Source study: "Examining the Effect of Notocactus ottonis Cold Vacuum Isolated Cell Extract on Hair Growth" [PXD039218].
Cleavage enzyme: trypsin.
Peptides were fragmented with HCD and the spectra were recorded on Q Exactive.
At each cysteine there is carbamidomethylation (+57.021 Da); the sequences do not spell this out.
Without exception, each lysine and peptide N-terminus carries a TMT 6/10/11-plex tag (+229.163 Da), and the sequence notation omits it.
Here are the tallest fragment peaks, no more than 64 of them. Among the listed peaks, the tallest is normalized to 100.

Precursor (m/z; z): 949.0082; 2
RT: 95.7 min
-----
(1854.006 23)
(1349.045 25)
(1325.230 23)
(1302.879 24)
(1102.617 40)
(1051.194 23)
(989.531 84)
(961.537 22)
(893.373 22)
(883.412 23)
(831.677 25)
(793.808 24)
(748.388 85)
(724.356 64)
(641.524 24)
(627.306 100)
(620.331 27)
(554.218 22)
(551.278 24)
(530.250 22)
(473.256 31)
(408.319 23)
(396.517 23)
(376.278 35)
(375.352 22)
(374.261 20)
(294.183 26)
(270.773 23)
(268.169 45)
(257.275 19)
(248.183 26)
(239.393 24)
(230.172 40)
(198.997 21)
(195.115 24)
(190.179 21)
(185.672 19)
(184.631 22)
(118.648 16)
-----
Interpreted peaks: 230.17 is cleaved tag, 268.17 is int PVA, 294.18 is int PPV, 473.26 is b2, 530.25 is y5, 620.33 is b3, 627.31 is y6, 724.36 is y7, 748.39 is b4, 961.54 is a6, 989.53 is b6, 1102.62 is b7
Suggested sequence: ENFQLQLAPPPVAED
Match probability: 99%
Molecular formula: C83[13C]4H134N19[15N]O27
Precursor mass error: +9.8 ppm
Matched intensity: 49%
Bonds covered: 8 of 14
From protein: Vacuolar protein sorting-associated protein 8 homolog (Vps8, Q0P5W1)
Residues: 1413-1427
Precursor neutral mass: 1896.002 Da
Residues whose order the peaks leave open: E1-N2, L5-Q6, P11-D15